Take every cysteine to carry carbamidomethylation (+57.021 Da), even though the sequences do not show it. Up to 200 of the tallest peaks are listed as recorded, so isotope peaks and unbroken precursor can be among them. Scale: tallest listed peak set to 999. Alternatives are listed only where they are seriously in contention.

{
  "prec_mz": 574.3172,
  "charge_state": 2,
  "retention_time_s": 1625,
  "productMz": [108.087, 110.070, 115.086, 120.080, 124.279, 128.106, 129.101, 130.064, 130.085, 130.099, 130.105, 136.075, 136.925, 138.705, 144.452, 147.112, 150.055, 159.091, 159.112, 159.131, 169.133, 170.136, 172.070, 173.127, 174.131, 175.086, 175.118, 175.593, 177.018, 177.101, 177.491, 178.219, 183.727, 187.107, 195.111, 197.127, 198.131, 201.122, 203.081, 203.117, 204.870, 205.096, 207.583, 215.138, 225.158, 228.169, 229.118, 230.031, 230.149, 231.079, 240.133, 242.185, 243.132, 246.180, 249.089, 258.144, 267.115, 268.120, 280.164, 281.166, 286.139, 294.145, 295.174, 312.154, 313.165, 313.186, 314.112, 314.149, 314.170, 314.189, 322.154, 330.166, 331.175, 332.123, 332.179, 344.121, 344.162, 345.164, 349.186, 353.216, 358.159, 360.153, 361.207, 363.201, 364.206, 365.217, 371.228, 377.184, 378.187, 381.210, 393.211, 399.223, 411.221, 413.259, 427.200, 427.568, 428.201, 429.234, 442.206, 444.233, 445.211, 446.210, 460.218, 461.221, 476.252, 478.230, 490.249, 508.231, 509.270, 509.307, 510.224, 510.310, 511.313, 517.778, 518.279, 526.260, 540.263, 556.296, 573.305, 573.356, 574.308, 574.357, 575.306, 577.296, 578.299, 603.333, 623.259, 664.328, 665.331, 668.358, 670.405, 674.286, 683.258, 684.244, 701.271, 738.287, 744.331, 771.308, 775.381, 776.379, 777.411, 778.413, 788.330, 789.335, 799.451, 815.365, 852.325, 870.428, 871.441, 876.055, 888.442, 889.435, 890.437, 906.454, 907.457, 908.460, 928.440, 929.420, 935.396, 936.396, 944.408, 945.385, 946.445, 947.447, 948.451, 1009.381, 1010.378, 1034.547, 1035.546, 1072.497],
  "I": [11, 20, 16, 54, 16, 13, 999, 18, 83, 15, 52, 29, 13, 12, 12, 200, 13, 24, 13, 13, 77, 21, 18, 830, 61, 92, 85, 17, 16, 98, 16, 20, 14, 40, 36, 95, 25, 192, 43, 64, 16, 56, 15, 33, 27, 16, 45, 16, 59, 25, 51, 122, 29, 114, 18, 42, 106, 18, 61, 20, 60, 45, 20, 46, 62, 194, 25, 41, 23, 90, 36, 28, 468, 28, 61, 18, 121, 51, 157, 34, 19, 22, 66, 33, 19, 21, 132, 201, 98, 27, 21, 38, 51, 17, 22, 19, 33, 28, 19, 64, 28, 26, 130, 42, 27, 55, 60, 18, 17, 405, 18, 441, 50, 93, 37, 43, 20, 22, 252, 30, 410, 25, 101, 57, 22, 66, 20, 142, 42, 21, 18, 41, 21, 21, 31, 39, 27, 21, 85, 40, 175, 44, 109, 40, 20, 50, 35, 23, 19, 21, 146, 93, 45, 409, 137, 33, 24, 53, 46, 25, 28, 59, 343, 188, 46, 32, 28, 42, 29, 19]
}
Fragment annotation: y1 = 147.112, y2 = 349.186, y3 = 478.230, y4 = 577.296, y5 = 664.328, y6 = 777.411, y7 = 906.454, y8 = 1034.547, y8(2+) = 517.778, b2 = 242.185, b3 = 371.228, b6 = 670.405, b7 = 799.451, y1-H2O = 129.101, y1-NH3 = 130.085, y2-H2O = 331.175, y3-H2O = 460.218, y7-H2O = 888.442, y8-NH3(2+) = 509.270, b2-NH3 = 225.158, b3-H2O = 353.216, internal ELS-H2O = 312.154, internal ELS = 330.166, internal ELSV = 429.234, immonium W = 159.091, y2-H2O isotope = 332.179, y3-H2O isotope = 461.221, y8(2+) isotope = 518.279, y4 isotope = 578.299, y5 isotope = 665.331, y6 isotope = 778.413, y7 isotope = 907.457, y7 2nd isotope = 908.460, y8 isotope = 1035.546
Hits: {"LKELSVEW[Oxidation]K": 0.90}
Formula: C53H86N12O16; Calculated mass: 1146.6285 Da; Explained intensity: 33%; Source protein: Adenylosuccinate lyase (Fjoh_5015, A5F9V7); Protein positions: 153-161; Taxon: Flavobacterium johnsoniae; Precursor neutral mass: 1146.620 Da; Stretches of unproven order: none

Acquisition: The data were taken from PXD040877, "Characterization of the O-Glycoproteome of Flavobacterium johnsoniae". Species: Flavobacterium johnsoniae UW101. Sample conditions: strain: UW101; material: soluble fraction; extract: SDS-PAGE gel bands, trypsin digest. The protease here was trypsin. Spectra from Orbitrap Fusion Lumos.